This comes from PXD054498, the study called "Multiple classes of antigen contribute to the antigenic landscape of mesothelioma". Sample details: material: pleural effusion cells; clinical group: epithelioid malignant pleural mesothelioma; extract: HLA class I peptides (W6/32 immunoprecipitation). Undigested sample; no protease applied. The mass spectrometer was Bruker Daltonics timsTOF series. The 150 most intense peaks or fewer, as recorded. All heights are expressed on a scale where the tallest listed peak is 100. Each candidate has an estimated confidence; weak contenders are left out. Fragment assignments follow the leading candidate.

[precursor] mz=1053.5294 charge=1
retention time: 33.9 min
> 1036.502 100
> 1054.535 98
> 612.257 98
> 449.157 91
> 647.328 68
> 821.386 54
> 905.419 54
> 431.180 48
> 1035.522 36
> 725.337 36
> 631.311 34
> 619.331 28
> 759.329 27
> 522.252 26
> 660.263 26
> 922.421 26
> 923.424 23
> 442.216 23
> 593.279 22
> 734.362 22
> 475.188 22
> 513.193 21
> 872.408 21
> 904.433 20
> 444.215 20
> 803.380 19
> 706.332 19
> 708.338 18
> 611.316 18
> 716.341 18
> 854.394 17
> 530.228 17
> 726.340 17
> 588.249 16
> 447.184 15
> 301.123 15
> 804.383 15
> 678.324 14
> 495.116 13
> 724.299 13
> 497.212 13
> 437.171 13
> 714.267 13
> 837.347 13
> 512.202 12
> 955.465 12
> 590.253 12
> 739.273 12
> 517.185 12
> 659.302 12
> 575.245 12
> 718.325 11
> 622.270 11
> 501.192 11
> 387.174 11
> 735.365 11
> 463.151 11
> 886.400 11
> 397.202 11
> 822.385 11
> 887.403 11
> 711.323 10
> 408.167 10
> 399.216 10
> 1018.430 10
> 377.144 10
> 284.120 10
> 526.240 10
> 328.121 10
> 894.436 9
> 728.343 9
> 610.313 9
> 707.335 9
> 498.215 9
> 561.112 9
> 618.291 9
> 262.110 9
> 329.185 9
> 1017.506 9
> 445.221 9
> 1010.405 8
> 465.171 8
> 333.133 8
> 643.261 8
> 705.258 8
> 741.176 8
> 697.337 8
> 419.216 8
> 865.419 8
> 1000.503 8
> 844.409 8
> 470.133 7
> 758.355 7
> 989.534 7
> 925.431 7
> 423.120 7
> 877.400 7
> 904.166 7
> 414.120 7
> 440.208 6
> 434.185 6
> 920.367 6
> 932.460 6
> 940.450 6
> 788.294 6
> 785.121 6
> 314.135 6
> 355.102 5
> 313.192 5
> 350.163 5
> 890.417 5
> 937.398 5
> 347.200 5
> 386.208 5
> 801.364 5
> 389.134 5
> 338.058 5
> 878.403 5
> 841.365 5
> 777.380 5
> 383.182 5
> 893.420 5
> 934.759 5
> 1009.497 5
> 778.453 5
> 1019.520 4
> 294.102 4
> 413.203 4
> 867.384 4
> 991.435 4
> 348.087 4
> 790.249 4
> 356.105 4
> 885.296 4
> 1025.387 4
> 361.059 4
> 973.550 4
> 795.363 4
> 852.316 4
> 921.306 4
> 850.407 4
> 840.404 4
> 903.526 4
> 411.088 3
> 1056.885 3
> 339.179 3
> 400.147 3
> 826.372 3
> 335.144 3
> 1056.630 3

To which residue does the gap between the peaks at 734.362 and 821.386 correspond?
Observed difference: 87.024. Matching residue: serine (S). Residue mass: 87.032.

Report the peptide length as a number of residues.
Number of residues: 9.

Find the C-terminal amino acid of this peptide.
Leucine or isoleucine, L/I.

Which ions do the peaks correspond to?
593.279,y5
854.394,y7
925.431,y8
347.200,b3
647.328,b5
734.362,b6
821.386,b7
922.421,b8
837.347,y7-NH3
444.215,b4-NH3
716.341,b6-H2O
803.380,b7-H2O
904.433,b8-H2O
905.419,b8-NH3
619.331,a5
894.436,a8
1035.522,prec-H2O
1036.502,prec-NH3
475.188,internal NWSS
445.221,b4-NH3 isotope
735.365,b6 isotope
804.383,b7-H2O isotope
822.385,b7 isotope
923.424,b8 isotope

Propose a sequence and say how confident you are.
KAFNWSSTL
P(correct): 99%
Other contenders: none
Likely co-fragmented peptide: IVDNPADFY, charge 1, m/z 1053.49; its peaks: b6 610.313, y5 612.257, b7 725.337, b8 872.408